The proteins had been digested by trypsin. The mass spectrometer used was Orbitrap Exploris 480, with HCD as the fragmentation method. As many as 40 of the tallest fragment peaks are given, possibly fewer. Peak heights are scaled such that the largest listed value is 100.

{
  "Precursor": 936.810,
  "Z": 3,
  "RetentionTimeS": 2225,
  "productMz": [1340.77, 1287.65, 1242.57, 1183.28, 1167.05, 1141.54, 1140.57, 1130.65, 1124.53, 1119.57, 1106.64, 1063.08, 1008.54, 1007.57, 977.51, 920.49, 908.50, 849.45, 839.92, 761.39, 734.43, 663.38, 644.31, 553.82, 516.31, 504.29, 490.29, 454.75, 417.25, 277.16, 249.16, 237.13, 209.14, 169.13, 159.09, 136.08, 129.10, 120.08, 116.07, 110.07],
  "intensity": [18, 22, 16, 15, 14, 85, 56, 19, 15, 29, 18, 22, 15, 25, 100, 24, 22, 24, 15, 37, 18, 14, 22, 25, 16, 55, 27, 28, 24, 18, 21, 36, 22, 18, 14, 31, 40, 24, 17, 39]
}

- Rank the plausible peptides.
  {"HVVKEPFAVVNADDFYGADAFVQAAK": 0.99}

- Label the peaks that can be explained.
  y4 (417.25) | y5 (516.31) | y6 (663.38) | y7 (734.43) | y8 (849.45) | y9 (920.49) | y10 (977.51) | y11 (1140.57) | y12 (1287.65) | y12^2 (644.31) | b2 (237.13) | b8 (908.50) | b8^2 (454.75) | b9 (1007.57) | b9^2 (504.29) | b10 (1106.64) | b10^2 (553.82) | b14^2 (761.39) | y1-H2O (129.10) | a2 (209.14) | imm. H (110.07) | imm. F (120.08) | imm. Y (136.08)

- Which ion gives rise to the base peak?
  The annotation at m/z 977.51 is y10, which stands for the last 10 residues (GADAFVQAAK), charge 1+.

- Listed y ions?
  y4, y5, y6, y7, y8, y9, y10, y11 and y12.